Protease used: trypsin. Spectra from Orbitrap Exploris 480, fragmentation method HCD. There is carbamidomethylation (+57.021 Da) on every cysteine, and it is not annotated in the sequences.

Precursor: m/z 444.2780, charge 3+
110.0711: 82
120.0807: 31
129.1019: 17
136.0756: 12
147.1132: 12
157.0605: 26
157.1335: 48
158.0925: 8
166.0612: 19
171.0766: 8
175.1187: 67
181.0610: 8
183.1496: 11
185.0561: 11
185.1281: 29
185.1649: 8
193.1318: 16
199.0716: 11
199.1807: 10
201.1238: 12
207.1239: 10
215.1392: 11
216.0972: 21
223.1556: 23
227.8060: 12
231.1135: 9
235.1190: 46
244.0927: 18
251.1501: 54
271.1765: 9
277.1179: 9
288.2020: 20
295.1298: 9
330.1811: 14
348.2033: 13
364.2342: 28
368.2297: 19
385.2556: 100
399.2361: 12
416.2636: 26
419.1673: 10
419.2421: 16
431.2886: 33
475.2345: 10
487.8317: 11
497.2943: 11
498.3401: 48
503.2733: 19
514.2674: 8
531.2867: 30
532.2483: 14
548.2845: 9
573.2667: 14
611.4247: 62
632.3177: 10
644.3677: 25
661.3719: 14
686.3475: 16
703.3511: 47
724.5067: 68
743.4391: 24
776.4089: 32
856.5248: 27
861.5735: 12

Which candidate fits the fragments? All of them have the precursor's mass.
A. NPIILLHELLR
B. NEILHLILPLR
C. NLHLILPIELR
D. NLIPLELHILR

B: NEILHLILPLR.

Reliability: confident, 99%
What each peak is: immonium H (110.0711), y1-NH3 (158.0925), y1 (175.1187), y3²⁺ (193.1318), a2 (216.0972), internal-LH-CO (223.1556), b2 (244.0927), internal-LH (251.1501), y2-NH3 (271.1765), y2 (288.2020), internal-ILH (364.2342), y3-NH3 (368.2297), y3 (385.2556), y7²⁺ (431.2886), y8²⁺ (487.8317), y4 (498.3401), y5 (611.4247), y6 (724.5067), y7 (861.5735)